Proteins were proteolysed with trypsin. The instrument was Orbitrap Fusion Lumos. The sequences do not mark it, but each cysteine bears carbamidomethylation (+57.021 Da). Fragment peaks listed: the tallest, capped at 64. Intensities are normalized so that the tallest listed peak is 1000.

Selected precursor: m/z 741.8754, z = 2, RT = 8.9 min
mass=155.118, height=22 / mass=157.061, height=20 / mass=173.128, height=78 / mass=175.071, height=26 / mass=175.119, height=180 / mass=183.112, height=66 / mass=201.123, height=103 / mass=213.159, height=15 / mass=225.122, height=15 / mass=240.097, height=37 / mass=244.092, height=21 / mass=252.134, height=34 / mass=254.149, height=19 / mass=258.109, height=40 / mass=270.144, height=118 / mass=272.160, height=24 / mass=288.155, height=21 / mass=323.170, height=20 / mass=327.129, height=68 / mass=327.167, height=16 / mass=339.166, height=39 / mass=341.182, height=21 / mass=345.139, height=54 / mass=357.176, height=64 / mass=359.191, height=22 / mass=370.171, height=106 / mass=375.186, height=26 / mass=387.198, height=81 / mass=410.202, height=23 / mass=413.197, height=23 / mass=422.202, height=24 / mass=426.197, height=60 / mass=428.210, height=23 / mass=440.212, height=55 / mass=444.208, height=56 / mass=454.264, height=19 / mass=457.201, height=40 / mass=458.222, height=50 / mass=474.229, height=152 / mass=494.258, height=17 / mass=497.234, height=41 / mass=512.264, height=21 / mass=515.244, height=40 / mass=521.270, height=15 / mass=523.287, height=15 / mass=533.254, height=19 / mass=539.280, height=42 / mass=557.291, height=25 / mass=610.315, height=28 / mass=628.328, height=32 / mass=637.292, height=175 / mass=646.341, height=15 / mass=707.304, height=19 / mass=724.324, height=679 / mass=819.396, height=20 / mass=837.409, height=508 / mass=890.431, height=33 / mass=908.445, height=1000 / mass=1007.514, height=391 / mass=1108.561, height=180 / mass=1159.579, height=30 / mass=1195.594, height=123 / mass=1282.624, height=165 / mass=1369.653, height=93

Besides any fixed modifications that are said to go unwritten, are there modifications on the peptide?
Modifications to report: none.

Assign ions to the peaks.
int. SS-H2O 157.061 | a2 173.128 | int. SS 175.071 | y1 175.119 | b2-H2O 183.112 | b2 201.123 | int. TVA-H2O 254.149 | b3-H2O 270.144 | int. TVA 272.160 | b3 288.155 | b4-H2O 357.176 | int. STVA 359.191 | y3-NH3 370.171 | b4 375.186 | y3 387.198 | y7-H2O++ 410.202 | y4-NH3 457.201 | b5-H2O 458.222 | y4 474.229 | b6-H2O 557.291 | b7-H2O 628.328 | y5 637.292 | b7 646.341 | y6-NH3 707.304 | y6 724.324 | y7-H2O 819.396 | y7 837.409 | y8-H2O 890.431 | y8 908.445 | y9 1007.514 | y10 1108.561 | y11 1195.594 | y12 1282.624 | y13 1369.653

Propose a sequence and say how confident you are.
LSSSTVAISYSPDR
Reliability: 99%

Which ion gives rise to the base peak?
The signal at m/z 908.445 corresponds to y8, namely the last 8 residues (AISYSPDR), charge 1+.

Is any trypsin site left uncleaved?
Count: 0.

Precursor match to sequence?
The calculated m/z equals 741.8754; accordingly, the error equals 0.0 ppm.